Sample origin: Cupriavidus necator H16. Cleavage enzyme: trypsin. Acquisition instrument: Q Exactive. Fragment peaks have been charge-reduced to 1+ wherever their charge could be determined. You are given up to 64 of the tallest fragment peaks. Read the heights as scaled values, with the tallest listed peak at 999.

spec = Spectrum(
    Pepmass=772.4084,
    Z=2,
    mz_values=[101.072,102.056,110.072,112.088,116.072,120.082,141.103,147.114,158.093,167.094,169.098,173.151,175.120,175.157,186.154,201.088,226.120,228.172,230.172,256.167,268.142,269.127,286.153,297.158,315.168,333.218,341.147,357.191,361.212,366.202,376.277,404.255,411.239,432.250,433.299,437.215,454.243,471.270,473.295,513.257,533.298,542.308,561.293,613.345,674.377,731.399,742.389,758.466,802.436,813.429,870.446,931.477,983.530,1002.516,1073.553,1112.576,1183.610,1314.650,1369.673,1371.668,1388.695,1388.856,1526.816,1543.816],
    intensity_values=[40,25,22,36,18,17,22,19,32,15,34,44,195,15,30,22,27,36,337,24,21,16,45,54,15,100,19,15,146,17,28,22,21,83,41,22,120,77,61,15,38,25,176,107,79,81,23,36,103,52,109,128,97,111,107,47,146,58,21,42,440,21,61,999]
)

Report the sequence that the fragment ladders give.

The neutral mass of the precursor (m/z 772.4084, 2+) is 1542.802 Da.

The y ladder begins at 19.018 (water plus a proton) and is read from the C-terminus:
y1 175.120: +156.102 = R
y? 471.270: +296.150 = a gap, left open
y? 542.308: +71.038 = A
y? 613.345: +71.037 = A
y? 742.389: +129.044 = E
y? 813.429: +71.040 = A
y? 870.446: +57.017 = G
y? 983.530: +113.084 = L/I
y? 1112.576: +129.046 = E
y? 1183.610: +71.034 = A
Gap from the last y ion to MH+: 360.20 = M with the terminal +229.16

The b-ion series, read from the N-terminus, with a start of 1.007 (one proton):
b1 361.212: +360.205 = M with the terminal +229.16
b2 432.250: +71.038 = A
b3 561.293: +129.043 = E
b4 674.377: +113.084 = L/I
b5 731.399: +57.022 = G
b6 802.436: +71.037 = A
b7 931.477: +129.041 = E
b8 1002.516: +71.039 = A
b9 1073.553: +71.037 = A

Together the steps give [+229.1629]-MAELGAEAA<296.150>R, with each open stretch written as its mass. Leu and Ile weigh the same, so both are written L.

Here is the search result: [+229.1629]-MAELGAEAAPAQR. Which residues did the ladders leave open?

296.150 Da is PAQ, whose residues add up to 296.148.
Calculated mass 1542.803 Da; observed 1542.802 Da.

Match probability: 0.99
Assigned peaks: y1 (175.12) | y4 (471.27) | y5 (542.31) | y6 (613.35) | y7 (742.39) | y8 (813.43) | y9 (870.45) | y10 (983.53) | y11 (1112.58) | y12 (1183.61) | b1 (361.21) | b2 (432.25) | b3 (561.29) | b4 (674.38) | b5 (731.40) | b6 (802.44) | b7 (931.48) | b8 (1002.52) | b9 (1073.55) | y1-NH3 (158.09) | y2-NH3 (286.15) | y3-NH3 (357.19) | y4-NH3 (454.24) | a1 (333.22) | a2 (404.26) | a3 (533.30) | precursor (1543.82) | AP-CO internal (141.10) | AP internal (169.10) | AE internal (201.09) | PAQ internal (297.16) | immonium Q (101.07) | immonium E (102.06) | immonium R-NH3 (112.09) | intact tag (230.17)